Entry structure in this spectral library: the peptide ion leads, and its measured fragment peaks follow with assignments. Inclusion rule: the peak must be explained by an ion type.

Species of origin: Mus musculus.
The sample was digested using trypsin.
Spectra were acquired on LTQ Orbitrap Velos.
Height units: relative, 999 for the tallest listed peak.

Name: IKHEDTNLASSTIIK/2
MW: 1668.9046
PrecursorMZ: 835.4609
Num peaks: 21
129.102 999 y(1)-H2O
147.113 563 y(1)
242.186 207 b(2)
260.197 480 y(2)
361.238 145 b(3)-H2O
382.138 226 HED internal
476.254 108 b(8)^2
511.772 132 b(9)^2
555.291 112 b(10)^2
623.309 90 b(5)
648.393 167 y(6)
714.876 296 y(13)^2
719.416 131 y(7)
778.905 80 y(14)^2
951.491 97 b(8)
1022.530 108 b(9)
1047.597 94 y(10)
1162.642 142 y(11)
1279.609 112 b(12)-H2O
1291.678 147 y(12)
1428.725 90 y(13)
Est. probability: 99%